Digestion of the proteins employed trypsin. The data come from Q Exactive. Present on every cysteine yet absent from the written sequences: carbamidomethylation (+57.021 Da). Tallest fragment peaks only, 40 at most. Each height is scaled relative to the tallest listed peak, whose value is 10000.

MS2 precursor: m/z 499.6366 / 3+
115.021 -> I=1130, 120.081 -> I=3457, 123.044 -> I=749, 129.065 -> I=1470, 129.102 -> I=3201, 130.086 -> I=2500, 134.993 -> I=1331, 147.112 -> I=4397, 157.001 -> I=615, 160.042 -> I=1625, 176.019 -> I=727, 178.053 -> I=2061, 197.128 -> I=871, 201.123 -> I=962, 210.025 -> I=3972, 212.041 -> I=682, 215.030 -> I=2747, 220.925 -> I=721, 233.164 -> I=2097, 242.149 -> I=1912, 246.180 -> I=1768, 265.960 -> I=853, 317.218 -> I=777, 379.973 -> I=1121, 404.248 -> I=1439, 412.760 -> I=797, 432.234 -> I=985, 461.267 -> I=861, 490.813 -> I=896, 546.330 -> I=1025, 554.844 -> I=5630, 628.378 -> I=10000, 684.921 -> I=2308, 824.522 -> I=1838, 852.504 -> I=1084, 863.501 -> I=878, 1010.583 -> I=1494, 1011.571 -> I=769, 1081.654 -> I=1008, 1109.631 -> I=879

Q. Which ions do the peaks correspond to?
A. 147.11 -> y1, 246.18 -> y2, 317.22 -> y3, 404.25 -> y4, 824.52 -> y8, 412.76 -> y8++, 490.81 -> y9++, 554.84 -> y10++, 628.38 -> y11++, 684.92 -> y12++, 129.07 -> b2, 242.15 -> b3, 129.10 -> y1-H2O, 130.09 -> y1-NH3, 546.33 -> y10-NH3++, 201.12 -> int IS, 432.23 -> int FQR, 120.08 -> F immonium

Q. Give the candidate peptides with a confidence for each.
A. GALFQRPPLISAVK
Probability correct: 0.99
Could also be: none found

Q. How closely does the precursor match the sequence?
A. The expected m/z is 499.6364, making the error +0.3 ppm.

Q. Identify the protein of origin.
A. H/ACA ribonucleoprotein complex subunit 4 (Nop60B, O44081), residues 176 to 189 (other genes whose proteins hold it: 1).

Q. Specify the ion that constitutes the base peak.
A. m/z 628.378 is identified as y11++, representing the last 11 residues (FQRPPLISAVK), charge 2+.